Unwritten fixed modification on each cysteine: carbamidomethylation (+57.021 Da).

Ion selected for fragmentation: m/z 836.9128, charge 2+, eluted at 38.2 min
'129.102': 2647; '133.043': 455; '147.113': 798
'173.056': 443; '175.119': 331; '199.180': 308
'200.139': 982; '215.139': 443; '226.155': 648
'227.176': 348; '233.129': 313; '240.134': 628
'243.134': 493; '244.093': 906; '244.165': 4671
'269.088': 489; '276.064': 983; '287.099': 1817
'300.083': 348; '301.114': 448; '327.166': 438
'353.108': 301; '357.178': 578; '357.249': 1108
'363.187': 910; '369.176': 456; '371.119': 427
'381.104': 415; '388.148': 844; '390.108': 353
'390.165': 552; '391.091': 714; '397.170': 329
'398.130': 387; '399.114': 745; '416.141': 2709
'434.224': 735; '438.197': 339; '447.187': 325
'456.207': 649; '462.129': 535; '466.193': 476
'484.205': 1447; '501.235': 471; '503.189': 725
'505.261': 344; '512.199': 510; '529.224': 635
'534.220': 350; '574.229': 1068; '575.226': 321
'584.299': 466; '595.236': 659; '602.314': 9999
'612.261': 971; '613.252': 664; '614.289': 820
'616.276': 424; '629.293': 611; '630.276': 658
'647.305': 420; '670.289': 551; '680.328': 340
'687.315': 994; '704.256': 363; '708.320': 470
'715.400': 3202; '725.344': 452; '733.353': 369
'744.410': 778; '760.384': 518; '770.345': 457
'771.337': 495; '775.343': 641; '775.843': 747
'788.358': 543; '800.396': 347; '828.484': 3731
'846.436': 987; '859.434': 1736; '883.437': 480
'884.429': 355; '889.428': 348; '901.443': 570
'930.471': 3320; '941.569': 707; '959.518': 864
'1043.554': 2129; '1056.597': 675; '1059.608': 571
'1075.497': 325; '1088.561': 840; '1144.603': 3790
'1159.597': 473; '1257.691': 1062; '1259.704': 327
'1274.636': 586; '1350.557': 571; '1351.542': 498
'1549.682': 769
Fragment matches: 147.11 y1; 244.17 y2; 357.25 y3; 744.41 y6; 859.43 y7; 930.47 y8; 1043.55 y9; 1144.60 y10; 1257.69 y11; 173.06 b2; 287.10 b3; 416.14 b4; 529.22 b5; 630.28 b6; 129.10 y1-H2O; 226.16 y2-H2O; 269.09 b3-H2O; 398.13 b4-H2O; 399.11 b4-NH3; 512.20 b5-NH3; 612.26 b6-H2O; 613.25 b6-NH3; 725.34 b7-H2O; 388.15 a4; 301.11 int(GNE); 357.18 int(NEL); 390.11 int(DCN); 503.19 int(DCNL); 133.04 Imm-C(cam)
Call: DGNELTLADCNLLPK
How sure: very high
Modified residues: only the fixed ones | Molecular formula: C70H117N19O26S | Mass error: -1.6 ppm | Intensity explained: 40% | Cleavages seen: 11 of 14 | From protein: Chloride intracellular channel protein 1 (CLIC1, O00299) | Protein positions: 169-183

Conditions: Sampled organism(s): Homo sapiens. Sample conditions: run type: fraction series; strain: Hep3B; material: cells; health: hepatocellular carcinoma; method: Q Exactive, data-dependent LC-MS/MS; fraction: fraction 3. Spectra were acquired by HCD fragmentation.